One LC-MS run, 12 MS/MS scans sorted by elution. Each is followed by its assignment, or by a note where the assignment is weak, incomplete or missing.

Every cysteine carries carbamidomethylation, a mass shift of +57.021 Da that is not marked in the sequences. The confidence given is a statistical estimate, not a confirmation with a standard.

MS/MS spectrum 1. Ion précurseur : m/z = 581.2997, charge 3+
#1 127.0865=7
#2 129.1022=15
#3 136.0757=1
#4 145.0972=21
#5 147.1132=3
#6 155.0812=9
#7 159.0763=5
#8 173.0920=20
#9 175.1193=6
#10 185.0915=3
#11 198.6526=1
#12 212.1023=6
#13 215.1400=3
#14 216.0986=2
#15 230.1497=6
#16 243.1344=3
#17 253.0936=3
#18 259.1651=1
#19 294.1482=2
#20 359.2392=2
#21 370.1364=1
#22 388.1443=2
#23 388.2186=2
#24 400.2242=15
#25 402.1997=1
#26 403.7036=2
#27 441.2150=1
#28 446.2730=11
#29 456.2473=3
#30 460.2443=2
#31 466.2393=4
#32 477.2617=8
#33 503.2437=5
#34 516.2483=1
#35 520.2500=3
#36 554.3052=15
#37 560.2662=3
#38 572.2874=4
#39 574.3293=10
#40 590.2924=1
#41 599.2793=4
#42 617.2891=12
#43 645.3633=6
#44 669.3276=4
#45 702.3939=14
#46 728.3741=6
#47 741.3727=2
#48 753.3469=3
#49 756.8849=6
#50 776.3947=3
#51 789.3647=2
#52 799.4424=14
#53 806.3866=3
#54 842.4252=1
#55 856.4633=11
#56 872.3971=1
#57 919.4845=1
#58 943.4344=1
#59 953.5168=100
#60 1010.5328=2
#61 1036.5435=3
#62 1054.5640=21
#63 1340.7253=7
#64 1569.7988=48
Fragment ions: 175.12 = y1 +R, 359.24 = y3 +AL, 446.27 = y4 +S, 574.33 = y5 +Q, 645.36 = y6 +A, 702.39 = y7 +G, 799.44 = y8 +P, 400.22 = y8 2+, 856.46 = y9 +G, 953.52 = y10 +P, 477.26 = y10 2+, 1054.56 = y11 +T, 1340.73 = y14 +GTK, 728.37 = y15 2+ +N(deam), 756.88 = y16 2+ +G, 1569.80 = y17 +G, 173.09 = b2 +AT, 789.36 = b9, 1036.54 = y11-H2O, 776.39 = y17-H2O 2+, 155.08 = b2-H2O, 212.10 = b3-H2O, 145.10 = a2, 159.08 = TG internal, 216.10 = QS internal, 230.15 = TK internal, 388.22 = GTKT internal, 402.20 = N(deam)GTK internal
Match: ATGGN(deam)GTKTPGPGAQSALR (confidence 0.98)
Modified residues: deamidation on N5; Mass error: +1.0 ppm; Cleavages seen: 14 of 18; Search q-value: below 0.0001; From protein: 40S ribosomal protein S14 (SMACR_02109, A0A8S8ZK84); Protein's organism: Sordaria macrospora

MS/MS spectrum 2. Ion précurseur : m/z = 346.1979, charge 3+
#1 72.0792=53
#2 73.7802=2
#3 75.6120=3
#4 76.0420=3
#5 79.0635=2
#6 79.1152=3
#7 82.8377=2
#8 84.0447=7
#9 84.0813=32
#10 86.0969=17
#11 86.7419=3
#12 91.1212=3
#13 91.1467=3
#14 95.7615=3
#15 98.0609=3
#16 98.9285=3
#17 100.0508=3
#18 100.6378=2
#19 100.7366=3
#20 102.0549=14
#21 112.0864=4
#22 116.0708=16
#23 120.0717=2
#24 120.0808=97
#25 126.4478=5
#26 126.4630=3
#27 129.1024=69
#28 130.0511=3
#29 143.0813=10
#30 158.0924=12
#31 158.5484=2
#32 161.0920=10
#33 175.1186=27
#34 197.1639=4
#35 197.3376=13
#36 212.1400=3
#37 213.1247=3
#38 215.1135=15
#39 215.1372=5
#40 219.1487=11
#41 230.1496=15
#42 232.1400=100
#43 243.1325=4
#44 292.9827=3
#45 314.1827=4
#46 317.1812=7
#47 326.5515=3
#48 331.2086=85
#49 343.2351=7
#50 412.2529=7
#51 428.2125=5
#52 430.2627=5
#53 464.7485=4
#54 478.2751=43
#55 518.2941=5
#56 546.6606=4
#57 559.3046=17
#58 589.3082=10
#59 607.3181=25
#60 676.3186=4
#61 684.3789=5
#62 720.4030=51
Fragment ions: 175.12 = y1 +R, 232.14 = y2 +G, 331.21 = y3 +V, 478.28 = y4 +F, 607.32 = y5 +E, 720.40 = y6 +L, 317.18 = b3 +STK, 430.26 = b4 +L, 559.30 = b5 +E, 158.09 = y1-NH3, 215.11 = y2-NH3, 314.18 = y3-NH3, 589.31 = y5-H2O, 412.25 = b4-H2O, 161.09 = a2, 212.14 = TK-H2O internal, 215.14 = LE-CO internal, 230.15 = TK internal, 243.13 = LE internal, 343.24 = TKL internal, 518.29 = KLEF internal, 72.08 = Imm-V, 84.04 = Imm-E-H2O, 84.08 = Imm-K-NH3, 86.10 = Imm-L/I, 102.05 = Imm-E, 112.09 = Imm-R-NH3, 120.08 = Imm-F
Match: STKLEFVGR (confidence 0.99)
Modified residues: none; Mass error: +0.6 ppm; Cleavages seen: 6 of 8; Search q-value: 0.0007; From protein: 6-phosphogluconate dehydrogenase, decarboxylating (SMACR_02832, A0A8S9A005); Protein's organism: Sordaria macrospora

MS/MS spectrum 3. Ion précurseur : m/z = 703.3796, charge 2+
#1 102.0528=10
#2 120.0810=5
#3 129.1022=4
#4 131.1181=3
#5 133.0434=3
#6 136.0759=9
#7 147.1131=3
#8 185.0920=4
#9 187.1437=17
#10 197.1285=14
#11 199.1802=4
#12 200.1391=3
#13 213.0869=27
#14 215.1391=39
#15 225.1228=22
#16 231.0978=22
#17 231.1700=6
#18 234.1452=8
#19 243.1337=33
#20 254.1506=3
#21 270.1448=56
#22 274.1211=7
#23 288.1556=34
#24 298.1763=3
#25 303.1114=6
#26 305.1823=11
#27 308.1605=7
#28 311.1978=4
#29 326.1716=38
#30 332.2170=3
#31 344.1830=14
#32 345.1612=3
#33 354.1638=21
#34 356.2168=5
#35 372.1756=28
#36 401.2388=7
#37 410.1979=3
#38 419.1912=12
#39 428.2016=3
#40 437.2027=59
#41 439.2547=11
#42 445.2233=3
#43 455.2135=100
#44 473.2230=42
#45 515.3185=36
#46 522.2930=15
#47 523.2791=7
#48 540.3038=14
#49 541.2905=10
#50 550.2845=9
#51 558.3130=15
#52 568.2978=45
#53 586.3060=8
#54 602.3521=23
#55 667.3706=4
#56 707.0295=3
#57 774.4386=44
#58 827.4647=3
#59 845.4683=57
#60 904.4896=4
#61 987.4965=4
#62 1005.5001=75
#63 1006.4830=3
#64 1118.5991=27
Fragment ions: 147.11 = y1 +K, 234.15 = y2 +S, 305.18 = y3 +A, 515.32 = y5 +PL, 602.35 = y6 +S, 774.44 = y8 +AT, 845.47 = y9 +A, 1005.50 = y10 +C, 1118.60 = y11 +L, 288.16 = b3 +SSI, 401.24 = b4 +L, 129.10 = y1-H2O, 827.46 = y9-H2O, 987.50 = y10-H2O, 270.14 = b3-H2O, 298.18 = SPL internal, 303.11 = CAA internal, 345.16 = LCA internal, 133.04 = Imm-C(cam)
Match: SSILCAATSPLASK (confidence 0.90)
Modified residues: only the fixed ones; Mass error: +11.6 ppm; Cleavages seen: 9 of 13; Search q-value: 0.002; From protein: SET domain-containing protein (SMACR_05080, A0A8S8ZRL8); Protein's organism: Sordaria macrospora

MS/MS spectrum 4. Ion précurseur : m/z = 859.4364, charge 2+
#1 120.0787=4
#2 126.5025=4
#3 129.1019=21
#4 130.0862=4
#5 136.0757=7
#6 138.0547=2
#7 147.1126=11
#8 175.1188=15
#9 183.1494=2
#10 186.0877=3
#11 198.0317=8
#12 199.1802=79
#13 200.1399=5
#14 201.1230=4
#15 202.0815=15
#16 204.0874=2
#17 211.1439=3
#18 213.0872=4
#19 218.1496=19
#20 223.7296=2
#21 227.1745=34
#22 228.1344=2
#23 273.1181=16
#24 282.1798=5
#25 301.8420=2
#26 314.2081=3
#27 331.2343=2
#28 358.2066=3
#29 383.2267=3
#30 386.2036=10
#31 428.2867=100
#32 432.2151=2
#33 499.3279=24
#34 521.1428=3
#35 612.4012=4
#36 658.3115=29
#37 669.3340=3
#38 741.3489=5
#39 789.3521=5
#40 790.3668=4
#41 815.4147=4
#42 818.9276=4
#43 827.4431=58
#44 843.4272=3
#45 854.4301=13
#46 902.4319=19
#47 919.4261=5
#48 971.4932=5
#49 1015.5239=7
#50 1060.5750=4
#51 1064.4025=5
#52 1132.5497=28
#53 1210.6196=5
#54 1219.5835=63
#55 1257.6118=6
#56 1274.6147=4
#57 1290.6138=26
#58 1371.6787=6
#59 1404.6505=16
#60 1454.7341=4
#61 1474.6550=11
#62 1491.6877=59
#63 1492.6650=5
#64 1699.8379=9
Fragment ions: 175.12 = y1 +R, 432.22 = y4 +AAD, 658.31 = y6 +PE, 789.35 = y7 +M, 902.43 = y8 +L, 1015.52 = y9 +I, 1371.68 = y12 +LN(deam)Q, 200.14 = b2 +KA, 273.12 = y2-NH3
Match: KAM(ox)LN(deam)QILMPEAADR (confidence 0.65); else KAM(ox)LNQ(deam)ILMPEAADR (confidence 0.15)

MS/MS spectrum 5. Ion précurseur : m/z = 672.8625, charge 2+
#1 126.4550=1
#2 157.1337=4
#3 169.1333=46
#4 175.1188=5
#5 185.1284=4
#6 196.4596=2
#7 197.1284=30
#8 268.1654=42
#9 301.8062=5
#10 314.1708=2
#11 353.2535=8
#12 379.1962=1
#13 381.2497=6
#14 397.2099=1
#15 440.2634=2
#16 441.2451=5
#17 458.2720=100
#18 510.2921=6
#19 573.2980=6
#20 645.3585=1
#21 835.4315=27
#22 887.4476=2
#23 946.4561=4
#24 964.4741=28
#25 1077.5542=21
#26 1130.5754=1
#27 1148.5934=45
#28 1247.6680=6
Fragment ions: 175.12 = y1 +R, 458.27 = y4 +PSV, 573.30 = y5 +D, 835.43 = y7 +YV, 964.47 = y8 +E, 1077.55 = y9 +L, 1148.59 = y10 +A, 1247.67 = y11 +V, 197.13 = b2 +PV, 268.17 = b3 +A, 381.25 = b4 +L, 510.29 = b5 +E, 887.45 = b8 +YVD, 440.26 = y4-H2O, 441.25 = y4-NH3, 946.46 = y8-H2O, 1130.58 = y10-H2O, 169.13 = a2, 353.25 = a4, 157.13 = AL-CO internal, 185.13 = AL internal, 314.17 = ALE internal
Match: PVALEYVDPSVR (confidence 0.99)
Modified residues: none; Mass error: +1.4 ppm; Cleavages seen: 8 of 11; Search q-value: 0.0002; From protein: NADP-dependent oxidoreductase domain-containing protein (SMACR_04649, A0A8S8ZGR5); Protein's organism: Sordaria macrospora

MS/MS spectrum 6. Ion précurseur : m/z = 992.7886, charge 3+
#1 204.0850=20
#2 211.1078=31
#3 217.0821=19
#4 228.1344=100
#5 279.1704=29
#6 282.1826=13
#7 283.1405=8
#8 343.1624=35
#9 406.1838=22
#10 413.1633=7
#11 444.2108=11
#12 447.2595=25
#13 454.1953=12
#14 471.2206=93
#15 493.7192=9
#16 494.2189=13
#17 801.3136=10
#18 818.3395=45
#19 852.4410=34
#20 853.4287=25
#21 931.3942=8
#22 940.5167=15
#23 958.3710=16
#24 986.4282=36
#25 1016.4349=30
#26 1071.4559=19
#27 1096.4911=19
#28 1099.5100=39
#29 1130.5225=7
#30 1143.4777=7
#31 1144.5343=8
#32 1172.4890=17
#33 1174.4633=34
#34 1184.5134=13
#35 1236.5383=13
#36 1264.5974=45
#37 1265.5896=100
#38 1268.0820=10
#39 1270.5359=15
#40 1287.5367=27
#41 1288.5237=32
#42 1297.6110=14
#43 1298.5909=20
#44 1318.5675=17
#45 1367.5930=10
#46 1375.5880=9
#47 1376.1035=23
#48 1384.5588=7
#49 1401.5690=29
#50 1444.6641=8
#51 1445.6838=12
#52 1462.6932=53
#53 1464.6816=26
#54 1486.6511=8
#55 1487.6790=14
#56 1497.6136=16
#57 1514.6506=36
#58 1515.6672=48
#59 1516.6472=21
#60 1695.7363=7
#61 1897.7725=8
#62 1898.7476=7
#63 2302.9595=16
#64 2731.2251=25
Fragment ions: 279.17 = y2 +LF, 447.26 = y4 +PA, 852.44 = y8, 1096.49 = y10 +ED, 1264.60 = y12 +PA, 1462.69 = y14 +PT, 228.13 = b2 +NL, 343.16 = b3 +D, 444.21 = b4 +T, 1401.57 = b13, 1514.65 = b14 +L, 1444.66 = y14-H2O, 1445.68 = y14-NH3, 2731.23 = y26-H2O, 211.11 = b2-NH3, 1384.56 = b13-NH3, 1497.61 = b14-NH3, 1695.74 = b16-NH3, 282.18 = PAL internal, 283.14 = NPA internal, 406.18 = GPHN internal
Match: NLDTGTTETDHSELPTPAEDGPHNPALF (confidence 0.90)
Modified residues: none; Mass error: +0.6 ppm; Cleavages seen: 10 of 27; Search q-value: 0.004; From protein: AMP-activated protein kinase glycogen-binding domain-containing protein (SMACR_07073, A0A8S8ZLW7); Protein's organism: Sordaria macrospora

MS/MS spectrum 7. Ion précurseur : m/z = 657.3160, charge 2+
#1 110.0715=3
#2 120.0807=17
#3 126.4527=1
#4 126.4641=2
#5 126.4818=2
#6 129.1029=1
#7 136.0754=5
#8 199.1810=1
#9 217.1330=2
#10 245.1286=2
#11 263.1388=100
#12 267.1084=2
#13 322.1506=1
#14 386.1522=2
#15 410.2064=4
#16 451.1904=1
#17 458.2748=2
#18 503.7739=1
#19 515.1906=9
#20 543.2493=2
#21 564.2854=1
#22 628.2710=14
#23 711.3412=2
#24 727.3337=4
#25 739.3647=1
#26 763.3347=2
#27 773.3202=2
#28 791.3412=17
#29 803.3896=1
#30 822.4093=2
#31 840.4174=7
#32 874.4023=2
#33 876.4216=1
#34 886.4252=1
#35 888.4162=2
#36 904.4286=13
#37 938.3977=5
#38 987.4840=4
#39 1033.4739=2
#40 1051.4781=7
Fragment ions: 263.14 = y2 +PF, 410.21 = y3 +F, 386.15 = b3 +TM(ox)H, 515.19 = b4 +E, 628.27 = b5 +L, 791.34 = b6 +Y, 904.43 = b7 +L, 1051.48 = b8 +F, 245.13 = y2-H2O, 322.15 = b3-CH4SO, 451.19 = b4-CH4SO, 773.32 = b6-H2O, 886.43 = b7-H2O, 1033.47 = b8-H2O, 876.42 = a7, 267.11 = HE internal, 110.07 = Imm-H, 120.08 = Imm-F, 136.08 = Imm-Y
Match: TM(ox)HELYLFPF (confidence 0.95)
Modified residues: oxidation on M2; Mass error: +1.0 ppm; Cleavages seen: 6 of 9; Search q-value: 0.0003; From protein: Beta-glucosidase cel3A (SMACR_05638, A0A8S8ZIP8); Protein's organism: Sordaria macrospora

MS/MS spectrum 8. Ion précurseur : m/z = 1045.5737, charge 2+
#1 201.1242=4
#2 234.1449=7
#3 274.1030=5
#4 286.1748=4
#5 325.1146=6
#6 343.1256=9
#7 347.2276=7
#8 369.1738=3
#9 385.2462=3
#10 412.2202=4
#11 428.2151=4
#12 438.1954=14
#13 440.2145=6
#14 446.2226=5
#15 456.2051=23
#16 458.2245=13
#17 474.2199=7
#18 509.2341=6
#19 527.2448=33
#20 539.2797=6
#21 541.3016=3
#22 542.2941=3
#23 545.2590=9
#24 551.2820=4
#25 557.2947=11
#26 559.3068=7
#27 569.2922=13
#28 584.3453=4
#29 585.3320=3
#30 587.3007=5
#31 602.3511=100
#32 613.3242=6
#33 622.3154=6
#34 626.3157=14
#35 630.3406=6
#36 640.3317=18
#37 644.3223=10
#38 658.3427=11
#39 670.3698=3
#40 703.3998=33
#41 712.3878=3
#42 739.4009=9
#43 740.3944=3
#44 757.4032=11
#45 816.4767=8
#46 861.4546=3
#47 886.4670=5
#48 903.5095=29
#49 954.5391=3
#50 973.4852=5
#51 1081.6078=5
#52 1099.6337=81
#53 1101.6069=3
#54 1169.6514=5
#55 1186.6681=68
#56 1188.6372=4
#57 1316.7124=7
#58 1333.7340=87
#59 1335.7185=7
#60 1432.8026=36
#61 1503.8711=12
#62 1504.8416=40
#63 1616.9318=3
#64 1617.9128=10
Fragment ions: 234.14 = y2 +SK, 347.23 = y3 +L, 602.35 = y6 +PSA, 703.40 = y7 +T, 816.48 = y8 +L, 903.51 = y9 +S, 1099.63 = y11 +PV, 1186.67 = y12 +S, 1333.73 = y13 +F, 1432.80 = y14 +V, 1616.93 = y16 +LA, 201.12 = b2 +LS, 474.22 = b5 +N(deam)GT, 587.30 = b6 +L, 658.34 = b7 +A, 757.40 = b8 +V, 584.35 = y6-H2O, 585.33 = y6-NH3, 1081.61 = y11-H2O, 1169.65 = y12-NH3, 1316.71 = y13-NH3, 456.21 = b5-H2O, 569.29 = b6-H2O, 640.33 = b7-H2O, 739.40 = b8-H2O, 740.39 = b8-NH3, 886.47 = b9-H2O, 973.49 = b10-H2O, 446.22 = a5, 559.31 = a6, 274.10 = N(deam)GT internal, 286.17 = TLA internal, 385.25 = TLAV internal
Match: LSN(deam)GTLAVFSPVSLTPSALSK (confidence 0.95)
Modified residues: deamidation on N3; Mass error: +1.0 ppm; Cleavages seen: 13 of 20; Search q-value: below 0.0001; From protein: Beta-lactamase-like protein (SMACR_01340, A0A8S8ZW49); Protein's organism: Sordaria macrospora

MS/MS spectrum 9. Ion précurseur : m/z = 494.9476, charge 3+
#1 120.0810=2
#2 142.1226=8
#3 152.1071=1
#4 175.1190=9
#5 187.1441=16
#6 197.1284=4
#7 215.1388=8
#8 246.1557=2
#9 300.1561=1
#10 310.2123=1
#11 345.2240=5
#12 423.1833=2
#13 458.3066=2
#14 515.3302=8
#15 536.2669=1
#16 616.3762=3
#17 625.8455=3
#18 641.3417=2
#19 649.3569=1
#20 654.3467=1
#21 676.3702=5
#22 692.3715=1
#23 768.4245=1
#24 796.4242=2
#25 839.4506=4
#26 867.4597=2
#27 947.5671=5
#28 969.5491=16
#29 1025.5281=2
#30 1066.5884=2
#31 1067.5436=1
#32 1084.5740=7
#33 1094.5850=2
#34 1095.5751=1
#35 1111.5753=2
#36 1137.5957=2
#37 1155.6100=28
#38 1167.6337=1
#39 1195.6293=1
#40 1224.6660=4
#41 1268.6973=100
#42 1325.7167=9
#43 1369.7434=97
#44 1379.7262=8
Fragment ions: 175.12 = y1 +R, 246.16 = y2 +A, 345.22 = y3 +V, 458.31 = y4 +I, 515.33 = y5 +G, 616.38 = y6 +T, 947.57 = y9 +LFA, 1084.57 = y10 +D(na), 1155.61 = y11 +A, 1268.70 = y12 +L, 1369.74 = y13 +T, 215.14 = b2 +IT, 536.27 = b5 +LAD(na), 649.36 = b6 +L, 796.42 = b7 +F, 867.46 = b8 +A, 1025.53 = b10 +TG, 1067.54 = y10-NH3, 1137.60 = y11-H2O, 625.85 = y12-H2O 2+, 676.37 = y13-H2O 2+, 197.13 = b2-H2O, 310.21 = b3-H2O, 187.14 = a2, 768.42 = a7, 423.18 = TLAD(na) internal, 120.08 = Imm-F
Match: ITLADLFATGIVAR + a sodium ion in place of a proton (+21.982 Da) (site open) (confidence 0.90)
From protein: Uncharacterized protein (SMACR_02671, A0A8S9A356); Protein's organism: Sordaria macrospora

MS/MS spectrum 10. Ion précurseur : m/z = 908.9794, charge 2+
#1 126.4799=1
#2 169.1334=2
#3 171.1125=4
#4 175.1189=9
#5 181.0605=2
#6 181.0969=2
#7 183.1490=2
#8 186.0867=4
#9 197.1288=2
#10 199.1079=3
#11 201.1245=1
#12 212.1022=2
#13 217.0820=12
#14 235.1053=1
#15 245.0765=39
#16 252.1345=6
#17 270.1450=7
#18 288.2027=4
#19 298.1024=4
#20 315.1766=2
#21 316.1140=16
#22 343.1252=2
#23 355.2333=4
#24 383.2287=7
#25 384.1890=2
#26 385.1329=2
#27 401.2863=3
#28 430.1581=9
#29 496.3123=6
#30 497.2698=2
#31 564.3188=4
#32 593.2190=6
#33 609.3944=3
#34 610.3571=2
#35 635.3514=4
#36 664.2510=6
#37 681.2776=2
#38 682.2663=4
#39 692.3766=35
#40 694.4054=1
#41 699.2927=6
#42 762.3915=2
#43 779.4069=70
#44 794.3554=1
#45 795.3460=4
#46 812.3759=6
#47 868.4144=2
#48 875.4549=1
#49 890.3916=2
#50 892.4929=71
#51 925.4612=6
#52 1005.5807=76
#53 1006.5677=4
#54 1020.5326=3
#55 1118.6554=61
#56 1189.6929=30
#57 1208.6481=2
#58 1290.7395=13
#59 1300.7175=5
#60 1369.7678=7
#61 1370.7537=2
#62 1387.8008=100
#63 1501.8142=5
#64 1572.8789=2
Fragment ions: 175.12 = y1 +R, 288.20 = y2 +L, 401.29 = y3 +L, 564.32 = y4 +M(diox), 635.35 = y5 +A, 692.38 = y6 +G, 779.41 = y7 +S, 892.49 = y8 +L, 1005.58 = y9 +L, 1118.66 = y10 +L, 1189.69 = y11 +A, 1290.74 = y12 +T, 1387.80 = y13 +P, 694.41 = y13 2+, 1572.88 = y15 +AN, 245.08 = b2 +DE, 316.11 = b3 +A, 430.16 = b4 +N, 699.29 = b7 +PTA, 812.38 = b8 +L, 925.46 = b9 +L, 762.39 = y7-NH3, 875.45 = y8-NH3, 1369.77 = y13-H2O, 1370.75 = y13-NH3, 298.10 = b3-H2O, 681.28 = b7-H2O, 682.27 = b7-NH3, 795.35 = b8-NH3, 1020.53 = b10-H2O, 217.08 = a2, 171.11 = PT-CO internal, 181.10 = PT-H2O internal, 186.09 = AN internal, 199.11 = PT internal, 201.12 = LS internal, 212.10 = NP internal, 252.13 = PTA-H2O internal, 270.15 = PTA internal, 383.23 = PTAL internal, 384.19 = ANPT internal, 496.31 = PTALL internal, 609.39 = PTALLL internal
Match: DEANPTALLLSGAM(diox)LLR (confidence 0.90)
Modified residues: dioxidation on M14; Mass error: +2.3 ppm; Cleavages seen: 15 of 16; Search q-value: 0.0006; From protein: Isocitrate dehydrogenase [NAD] subunit 1, mitochondrial (SMACR_01458, A0A8S8ZN47); Protein's organism: Sordaria macrospora

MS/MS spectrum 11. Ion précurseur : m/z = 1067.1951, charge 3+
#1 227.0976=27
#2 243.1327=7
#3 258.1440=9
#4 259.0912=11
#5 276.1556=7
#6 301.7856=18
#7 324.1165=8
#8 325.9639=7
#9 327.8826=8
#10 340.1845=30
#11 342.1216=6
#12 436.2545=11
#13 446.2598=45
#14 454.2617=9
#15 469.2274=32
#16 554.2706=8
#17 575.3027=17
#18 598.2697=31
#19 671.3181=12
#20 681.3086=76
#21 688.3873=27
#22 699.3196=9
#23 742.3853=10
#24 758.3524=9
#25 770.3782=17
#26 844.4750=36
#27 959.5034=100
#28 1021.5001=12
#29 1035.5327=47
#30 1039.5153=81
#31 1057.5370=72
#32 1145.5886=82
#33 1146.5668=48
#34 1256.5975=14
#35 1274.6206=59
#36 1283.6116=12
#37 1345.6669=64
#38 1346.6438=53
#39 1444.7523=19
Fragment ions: 276.16 = y2 +EK, 446.26 = y4 +GL, 575.30 = y5 +E, 688.39 = y6 +L, 844.48 = y8 +GV, 959.50 = y9 +N(deam), 1145.59 = y10 +W, 1274.62 = y11 +E, 1345.67 = y12 +A, 1444.75 = y13 +V, 454.26 = b5, 671.32 = b7 +CG, 770.38 = b8 +V, 1057.54 = b11 +SSI, 1283.61 = b13 +PE, 258.14 = y2-H2O, 1256.60 = y11-H2O, 436.25 = b5-H2O, 1039.52 = b11-H2O, 243.13 = EL internal, 259.09 = EE internal, 340.18 = IPE internal, 469.23 = PELE internal, 598.27 = PELEE internal, 699.32 = PELEET internal
Match: VGPTVCGVSSIPELEETVAEWN(deam)GVLEGLEK (confidence 0.99)
Modified residues: deamidation on N22; Mass error: -0.2 ppm; Cleavages seen: 15 of 29; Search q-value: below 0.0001; From protein: NADP-dependent oxidoreductase domain-containing protein (SMACR_03307, A0A8S9A1J7); Protein's organism: Sordaria macrospora

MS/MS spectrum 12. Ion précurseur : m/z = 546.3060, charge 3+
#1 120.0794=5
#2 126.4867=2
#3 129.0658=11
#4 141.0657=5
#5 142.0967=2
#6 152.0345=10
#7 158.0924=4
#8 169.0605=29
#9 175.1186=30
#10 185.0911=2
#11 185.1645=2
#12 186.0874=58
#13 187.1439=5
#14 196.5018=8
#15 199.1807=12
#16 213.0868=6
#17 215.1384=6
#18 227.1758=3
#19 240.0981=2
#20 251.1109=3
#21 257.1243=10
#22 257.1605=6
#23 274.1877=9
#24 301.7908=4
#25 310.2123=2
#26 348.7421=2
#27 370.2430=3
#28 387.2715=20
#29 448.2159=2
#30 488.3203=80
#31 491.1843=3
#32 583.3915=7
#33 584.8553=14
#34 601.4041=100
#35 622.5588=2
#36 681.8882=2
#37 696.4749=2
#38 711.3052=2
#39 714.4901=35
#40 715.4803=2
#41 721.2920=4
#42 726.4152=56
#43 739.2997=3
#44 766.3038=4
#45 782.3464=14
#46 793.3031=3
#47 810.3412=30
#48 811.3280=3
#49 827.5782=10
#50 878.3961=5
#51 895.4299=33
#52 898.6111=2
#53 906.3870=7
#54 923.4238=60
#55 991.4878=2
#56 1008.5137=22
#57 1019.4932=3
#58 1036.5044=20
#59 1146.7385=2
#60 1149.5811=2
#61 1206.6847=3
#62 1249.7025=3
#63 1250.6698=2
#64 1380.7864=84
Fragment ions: 175.12 = y1 +R, 274.19 = y2 +V, 387.27 = y3 +L, 488.32 = y4 +T, 601.40 = y5 +L, 714.49 = y6 +I, 827.58 = y7 +L, 898.61 = y8 +A, 1146.74 = y10 +FT, 1380.79 = y12 +PD(na), 726.42 = y13 2+ +A, 186.09 = b2 +GQ, 257.12 = b3 +A, 491.18 = b5 +PD(na), 739.30 = b7 +FT, 810.34 = b8 +A, 923.42 = b9 +L, 1036.50 = b10 +I, 1149.58 = b11 +L, 257.16 = y2-NH3, 370.24 = y3-NH3, 583.39 = y5-H2O, 696.47 = y6-H2O, 348.74 = y6-H2O 2+, 681.89 = y12-H2O 2+, 169.06 = b2-NH3, 240.10 = b3-NH3, 721.29 = b7-H2O, 793.30 = b8-NH3, 906.39 = b9-NH3, 1019.49 = b10-NH3, 158.09 = a2, 711.31 = a7, 782.35 = a8, 895.43 = a9, 1008.51 = a10, 187.14 = LT-CO internal, 199.18 = LI-CO internal, 215.14 = LT internal, 227.18 = LI internal, 120.08 = Imm-F
Match: GQAPDFTALILTLVR with a sodium ion in place of a proton (+21.982 Da); the site is not settled (confidence 0.90)

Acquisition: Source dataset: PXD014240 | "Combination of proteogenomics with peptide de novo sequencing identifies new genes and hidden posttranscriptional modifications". The analysed material came from Sordaria macrospora. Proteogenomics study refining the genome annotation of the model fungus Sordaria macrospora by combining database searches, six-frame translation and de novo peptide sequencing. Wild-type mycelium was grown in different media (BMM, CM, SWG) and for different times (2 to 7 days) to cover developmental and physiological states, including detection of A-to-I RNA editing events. Recorded for this sample: strain: R19027 (wild type); genotype: wild type; genome: PRJNA391581; material: mycelium; time: 7 days; medium: BMM liquid medium; method: trypsin digestion, pH 8. Enzymatic digestion was performed using trypsin.